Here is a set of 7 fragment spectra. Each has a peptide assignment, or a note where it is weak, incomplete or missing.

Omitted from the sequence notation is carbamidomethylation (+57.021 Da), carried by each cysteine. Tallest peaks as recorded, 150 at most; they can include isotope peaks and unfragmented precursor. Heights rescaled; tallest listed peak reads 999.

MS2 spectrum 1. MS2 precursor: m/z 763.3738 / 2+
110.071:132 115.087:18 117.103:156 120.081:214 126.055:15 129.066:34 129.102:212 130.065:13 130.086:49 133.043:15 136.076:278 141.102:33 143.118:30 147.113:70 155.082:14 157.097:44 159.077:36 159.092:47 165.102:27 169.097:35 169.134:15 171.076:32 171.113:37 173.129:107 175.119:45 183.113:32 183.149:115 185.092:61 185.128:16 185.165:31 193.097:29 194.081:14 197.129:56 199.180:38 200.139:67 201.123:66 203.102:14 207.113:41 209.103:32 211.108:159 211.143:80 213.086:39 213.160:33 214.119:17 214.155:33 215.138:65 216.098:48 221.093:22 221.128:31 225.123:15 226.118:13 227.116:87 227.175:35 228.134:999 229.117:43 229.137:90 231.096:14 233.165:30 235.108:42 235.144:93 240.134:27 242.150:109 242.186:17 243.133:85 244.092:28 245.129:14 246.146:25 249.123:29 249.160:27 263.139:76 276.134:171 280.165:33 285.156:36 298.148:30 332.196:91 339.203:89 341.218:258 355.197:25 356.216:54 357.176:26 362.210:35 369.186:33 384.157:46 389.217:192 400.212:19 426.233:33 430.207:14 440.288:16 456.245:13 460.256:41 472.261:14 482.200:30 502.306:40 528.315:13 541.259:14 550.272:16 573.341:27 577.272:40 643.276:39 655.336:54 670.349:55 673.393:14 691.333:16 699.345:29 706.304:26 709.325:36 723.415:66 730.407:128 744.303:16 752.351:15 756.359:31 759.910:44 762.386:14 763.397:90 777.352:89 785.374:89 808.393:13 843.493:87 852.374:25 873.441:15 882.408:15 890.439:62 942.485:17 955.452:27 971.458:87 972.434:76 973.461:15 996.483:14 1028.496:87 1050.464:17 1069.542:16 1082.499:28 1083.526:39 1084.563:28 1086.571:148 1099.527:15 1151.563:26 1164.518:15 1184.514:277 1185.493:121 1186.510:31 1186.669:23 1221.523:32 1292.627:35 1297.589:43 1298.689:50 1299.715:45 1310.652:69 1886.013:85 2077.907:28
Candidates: no peptide assigned

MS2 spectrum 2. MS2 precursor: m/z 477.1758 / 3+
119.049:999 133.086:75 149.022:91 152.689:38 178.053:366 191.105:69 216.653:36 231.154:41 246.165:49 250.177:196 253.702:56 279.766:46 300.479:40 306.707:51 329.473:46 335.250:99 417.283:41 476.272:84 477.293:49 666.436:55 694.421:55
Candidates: none found

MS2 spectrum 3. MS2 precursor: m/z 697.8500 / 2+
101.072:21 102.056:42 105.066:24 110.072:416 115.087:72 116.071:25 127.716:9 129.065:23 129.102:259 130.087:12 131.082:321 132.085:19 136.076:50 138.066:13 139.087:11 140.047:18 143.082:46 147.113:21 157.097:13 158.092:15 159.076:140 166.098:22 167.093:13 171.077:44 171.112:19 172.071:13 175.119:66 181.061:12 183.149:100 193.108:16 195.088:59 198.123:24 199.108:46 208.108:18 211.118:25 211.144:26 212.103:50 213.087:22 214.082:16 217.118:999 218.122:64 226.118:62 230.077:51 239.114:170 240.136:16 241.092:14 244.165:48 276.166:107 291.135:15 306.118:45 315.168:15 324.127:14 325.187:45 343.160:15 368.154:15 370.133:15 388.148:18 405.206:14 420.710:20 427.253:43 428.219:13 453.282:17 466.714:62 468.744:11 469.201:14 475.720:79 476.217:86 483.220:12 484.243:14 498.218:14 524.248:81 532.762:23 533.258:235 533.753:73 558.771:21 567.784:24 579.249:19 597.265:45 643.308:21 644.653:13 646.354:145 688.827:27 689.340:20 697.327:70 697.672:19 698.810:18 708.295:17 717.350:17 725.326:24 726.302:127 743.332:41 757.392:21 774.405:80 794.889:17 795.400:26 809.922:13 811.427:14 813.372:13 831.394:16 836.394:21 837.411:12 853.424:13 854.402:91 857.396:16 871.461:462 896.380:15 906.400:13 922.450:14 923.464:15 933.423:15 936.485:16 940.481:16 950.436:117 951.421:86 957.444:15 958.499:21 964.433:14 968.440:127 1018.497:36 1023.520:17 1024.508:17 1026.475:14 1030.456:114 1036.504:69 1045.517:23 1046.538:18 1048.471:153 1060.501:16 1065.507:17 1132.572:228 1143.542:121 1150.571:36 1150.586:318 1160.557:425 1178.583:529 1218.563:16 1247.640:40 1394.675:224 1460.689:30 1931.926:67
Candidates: unidentified

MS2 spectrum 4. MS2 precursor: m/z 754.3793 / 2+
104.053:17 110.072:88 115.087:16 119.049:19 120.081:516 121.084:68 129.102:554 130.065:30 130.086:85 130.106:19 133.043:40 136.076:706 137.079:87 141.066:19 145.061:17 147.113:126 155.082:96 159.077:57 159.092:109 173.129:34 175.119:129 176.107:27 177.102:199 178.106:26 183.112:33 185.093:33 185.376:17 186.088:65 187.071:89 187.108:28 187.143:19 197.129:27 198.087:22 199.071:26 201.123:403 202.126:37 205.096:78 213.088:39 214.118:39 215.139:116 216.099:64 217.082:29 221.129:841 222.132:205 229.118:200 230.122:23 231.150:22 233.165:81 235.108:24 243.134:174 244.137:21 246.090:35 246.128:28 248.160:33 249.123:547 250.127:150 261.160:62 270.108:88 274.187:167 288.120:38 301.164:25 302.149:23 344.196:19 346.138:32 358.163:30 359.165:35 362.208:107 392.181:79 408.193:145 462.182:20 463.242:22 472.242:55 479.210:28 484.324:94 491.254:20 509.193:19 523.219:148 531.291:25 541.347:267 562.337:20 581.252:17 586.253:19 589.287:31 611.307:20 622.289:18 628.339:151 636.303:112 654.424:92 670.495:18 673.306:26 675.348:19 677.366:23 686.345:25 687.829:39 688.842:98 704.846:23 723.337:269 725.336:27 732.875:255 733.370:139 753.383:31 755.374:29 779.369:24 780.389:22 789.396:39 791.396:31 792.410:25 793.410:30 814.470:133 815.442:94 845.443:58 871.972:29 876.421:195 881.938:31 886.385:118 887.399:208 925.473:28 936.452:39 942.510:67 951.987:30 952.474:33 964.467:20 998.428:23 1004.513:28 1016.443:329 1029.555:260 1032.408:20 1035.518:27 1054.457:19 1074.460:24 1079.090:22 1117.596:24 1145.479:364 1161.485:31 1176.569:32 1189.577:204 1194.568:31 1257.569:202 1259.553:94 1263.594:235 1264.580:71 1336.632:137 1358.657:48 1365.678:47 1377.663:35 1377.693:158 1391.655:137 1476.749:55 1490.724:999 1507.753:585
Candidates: no peptide assigned

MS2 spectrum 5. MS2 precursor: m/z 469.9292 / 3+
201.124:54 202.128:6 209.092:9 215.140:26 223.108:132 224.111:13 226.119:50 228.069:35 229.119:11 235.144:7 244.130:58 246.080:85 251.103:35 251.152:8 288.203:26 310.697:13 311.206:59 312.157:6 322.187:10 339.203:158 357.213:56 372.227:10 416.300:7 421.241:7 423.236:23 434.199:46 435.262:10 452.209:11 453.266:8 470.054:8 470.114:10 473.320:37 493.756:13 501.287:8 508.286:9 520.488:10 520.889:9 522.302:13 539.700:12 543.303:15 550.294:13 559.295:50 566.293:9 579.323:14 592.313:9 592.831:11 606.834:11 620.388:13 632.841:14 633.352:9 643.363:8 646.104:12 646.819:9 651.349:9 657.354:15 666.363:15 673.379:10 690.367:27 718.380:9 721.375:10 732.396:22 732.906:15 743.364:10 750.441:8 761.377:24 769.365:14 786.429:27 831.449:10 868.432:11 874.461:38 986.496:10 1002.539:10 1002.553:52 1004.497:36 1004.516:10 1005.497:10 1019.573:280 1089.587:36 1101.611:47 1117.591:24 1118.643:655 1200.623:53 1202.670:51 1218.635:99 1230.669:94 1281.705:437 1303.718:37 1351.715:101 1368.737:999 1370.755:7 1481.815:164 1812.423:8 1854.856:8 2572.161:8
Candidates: none found

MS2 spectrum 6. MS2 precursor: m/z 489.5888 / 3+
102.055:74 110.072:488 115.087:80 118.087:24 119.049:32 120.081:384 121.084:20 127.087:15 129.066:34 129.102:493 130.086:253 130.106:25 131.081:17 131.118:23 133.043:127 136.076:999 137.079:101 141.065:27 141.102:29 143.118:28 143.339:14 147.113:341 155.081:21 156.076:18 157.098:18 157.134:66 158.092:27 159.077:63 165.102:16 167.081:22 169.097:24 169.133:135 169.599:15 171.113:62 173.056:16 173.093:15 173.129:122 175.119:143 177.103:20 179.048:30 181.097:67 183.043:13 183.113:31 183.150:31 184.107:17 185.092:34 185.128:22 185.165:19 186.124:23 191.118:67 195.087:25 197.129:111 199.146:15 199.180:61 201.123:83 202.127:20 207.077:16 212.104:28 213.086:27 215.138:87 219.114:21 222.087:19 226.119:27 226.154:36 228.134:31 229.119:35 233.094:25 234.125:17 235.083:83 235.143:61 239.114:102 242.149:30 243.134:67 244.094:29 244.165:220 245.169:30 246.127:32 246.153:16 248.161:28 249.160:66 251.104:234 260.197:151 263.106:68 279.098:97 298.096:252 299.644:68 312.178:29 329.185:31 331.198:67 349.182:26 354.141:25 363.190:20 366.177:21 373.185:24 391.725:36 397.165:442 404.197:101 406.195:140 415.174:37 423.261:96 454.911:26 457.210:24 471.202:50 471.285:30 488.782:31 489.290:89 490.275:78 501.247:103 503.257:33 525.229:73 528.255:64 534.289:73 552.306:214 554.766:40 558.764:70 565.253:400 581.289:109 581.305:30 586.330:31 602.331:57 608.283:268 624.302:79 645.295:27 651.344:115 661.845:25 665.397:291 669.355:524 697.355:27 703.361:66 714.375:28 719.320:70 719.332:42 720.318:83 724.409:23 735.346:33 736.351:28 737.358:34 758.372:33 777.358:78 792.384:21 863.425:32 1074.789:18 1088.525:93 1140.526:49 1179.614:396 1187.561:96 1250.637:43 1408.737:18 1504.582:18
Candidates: unidentified

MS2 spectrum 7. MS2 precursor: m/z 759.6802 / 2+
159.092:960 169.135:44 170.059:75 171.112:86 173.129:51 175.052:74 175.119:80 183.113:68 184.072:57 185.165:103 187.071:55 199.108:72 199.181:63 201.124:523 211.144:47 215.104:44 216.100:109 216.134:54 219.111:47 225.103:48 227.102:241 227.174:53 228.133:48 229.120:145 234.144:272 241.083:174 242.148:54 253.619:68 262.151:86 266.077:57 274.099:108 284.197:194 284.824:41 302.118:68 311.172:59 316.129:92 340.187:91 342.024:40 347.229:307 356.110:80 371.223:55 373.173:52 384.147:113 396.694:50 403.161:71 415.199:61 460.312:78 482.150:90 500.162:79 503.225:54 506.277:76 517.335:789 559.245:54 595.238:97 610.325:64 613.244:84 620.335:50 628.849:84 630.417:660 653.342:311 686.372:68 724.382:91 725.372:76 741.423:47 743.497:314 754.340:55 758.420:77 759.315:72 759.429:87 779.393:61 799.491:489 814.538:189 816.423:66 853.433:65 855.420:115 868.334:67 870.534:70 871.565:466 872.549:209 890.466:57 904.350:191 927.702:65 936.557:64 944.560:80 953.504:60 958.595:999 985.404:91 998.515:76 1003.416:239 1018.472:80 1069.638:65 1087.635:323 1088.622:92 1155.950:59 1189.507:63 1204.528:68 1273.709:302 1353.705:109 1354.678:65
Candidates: unknown

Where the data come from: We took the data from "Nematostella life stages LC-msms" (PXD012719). The sample comes from Nematostella vectensis. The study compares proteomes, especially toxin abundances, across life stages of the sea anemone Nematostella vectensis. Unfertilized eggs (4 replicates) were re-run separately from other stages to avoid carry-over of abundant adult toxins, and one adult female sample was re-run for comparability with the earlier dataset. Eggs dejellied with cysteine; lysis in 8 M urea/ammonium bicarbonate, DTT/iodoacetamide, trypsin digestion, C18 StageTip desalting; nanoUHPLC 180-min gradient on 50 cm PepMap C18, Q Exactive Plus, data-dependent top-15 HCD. The peptides come from proteins digested with trypsin. These are deconvoluted peaks, so an ion of higher charge, the precursor included, can appear at its 1+ m/z.